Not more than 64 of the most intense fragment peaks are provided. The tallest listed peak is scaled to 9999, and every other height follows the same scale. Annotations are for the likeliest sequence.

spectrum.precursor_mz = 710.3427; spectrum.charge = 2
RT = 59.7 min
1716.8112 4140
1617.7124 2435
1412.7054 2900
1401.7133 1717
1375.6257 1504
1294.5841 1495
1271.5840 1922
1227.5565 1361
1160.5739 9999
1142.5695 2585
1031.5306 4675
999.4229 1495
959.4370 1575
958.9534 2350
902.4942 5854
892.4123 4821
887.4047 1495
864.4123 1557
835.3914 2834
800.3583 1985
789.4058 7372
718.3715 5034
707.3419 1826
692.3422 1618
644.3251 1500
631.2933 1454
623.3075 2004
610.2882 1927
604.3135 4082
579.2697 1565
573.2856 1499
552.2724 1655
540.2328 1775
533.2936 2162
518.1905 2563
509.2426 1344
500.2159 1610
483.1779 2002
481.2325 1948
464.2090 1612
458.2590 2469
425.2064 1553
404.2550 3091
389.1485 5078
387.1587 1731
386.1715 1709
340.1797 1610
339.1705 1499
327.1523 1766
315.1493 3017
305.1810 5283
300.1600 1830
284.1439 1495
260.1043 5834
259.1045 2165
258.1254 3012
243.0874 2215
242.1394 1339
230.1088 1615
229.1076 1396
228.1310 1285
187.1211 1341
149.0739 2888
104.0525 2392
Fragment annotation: 104.0525 -> imm(M), 260.1043 -> b2, 305.1810 -> y3, 389.1485 -> b3, 404.2550 -> y4, 518.1905 -> b4, 533.2936 -> y5, 718.3715 -> y7, 789.4058 -> y8, 887.4047 -> b8, 902.4942 -> y9, 999.4229 -> b9-NH3, 1031.5306 -> y10, 1142.5695 -> y11-H2O, 1160.5739 -> y11
Interpretation: MQEELANAEVTGK, 99%
Modified residues: none | Molecular formula: C58H98N16O23S | Monoisotopic mass: 1418.6711 Da | Precursor error: -0.2 ppm | Matched intensity: 40% | Bonds covered: 8 of 12 | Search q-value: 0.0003 | Order taken from the database: M1-Q2, N7-A8, T11-K13

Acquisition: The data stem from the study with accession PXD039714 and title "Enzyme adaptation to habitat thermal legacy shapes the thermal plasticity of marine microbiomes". Native proteomes of marine sediment microbial communities from sites along a latitudinal temperature gradient were analysed by shotgun proteomics. The study asks whether enzyme thermal adaptation to habitat temperature (mean annual temperature and variability) explains microbiome thermal plasticity. Sample details: organism: marine sediment microbial community; material: marine sediment proteome. Cleaved with trypsin. MS/MS acquired on TripleTOF 5600.